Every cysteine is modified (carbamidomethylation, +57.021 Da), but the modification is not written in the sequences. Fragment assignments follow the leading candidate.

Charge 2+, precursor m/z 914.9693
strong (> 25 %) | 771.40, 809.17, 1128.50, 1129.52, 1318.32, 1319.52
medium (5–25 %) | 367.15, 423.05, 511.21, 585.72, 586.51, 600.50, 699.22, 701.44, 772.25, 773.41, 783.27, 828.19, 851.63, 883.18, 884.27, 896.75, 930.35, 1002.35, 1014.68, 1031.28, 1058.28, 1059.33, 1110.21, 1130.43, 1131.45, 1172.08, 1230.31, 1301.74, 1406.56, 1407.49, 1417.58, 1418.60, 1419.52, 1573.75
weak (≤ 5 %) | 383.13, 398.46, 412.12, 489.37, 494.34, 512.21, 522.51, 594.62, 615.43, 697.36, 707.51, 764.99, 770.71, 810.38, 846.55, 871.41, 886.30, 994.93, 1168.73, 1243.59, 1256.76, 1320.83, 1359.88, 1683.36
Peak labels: 412.12 b4; 423.05 y3; 494.34 b5-NH3; 511.21 b5; 512.21 b5 isotope; 701.44 b6; 771.40 y6; 772.25 y6 isotope; 773.41 y12++; 809.17 y13++; 884.27 y7; 1031.28 y8; 1058.28 b9; 1059.33 b9 isotope; 1128.50 y9; 1129.52 y9 isotope; 1243.59 b11; 1318.32 y10; 1406.56 b12; 1407.49 b12 isotope; 1417.58 y11; 1418.60 y11 isotope
Proposed sequence: IVAQVW(+3.99)PFLGQYM(+15.99)EK - high, 90%
PTMs: oxidation to kynurenine on W6 and oxidation on M13 | Error: +0.6 ppm | Explained intensity: 61% | Bond coverage: 10 of 14 | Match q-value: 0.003 | Protein's organism: Homo sapiens | Precursor neutral mass: 1827.924 Da | Stretches of unproven order: I1-V2, G10-Q11, M13-K15

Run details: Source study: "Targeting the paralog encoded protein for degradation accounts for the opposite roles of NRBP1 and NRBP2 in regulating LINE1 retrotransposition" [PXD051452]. Derived from Homo sapiens. Recorded for this sample: strain: MCF-7; material: cells; extract: immunoprecipitate, in-gel trypsin digest. enzyme=trypsin. Expect fragment mass errors of up to 0.5 m/z.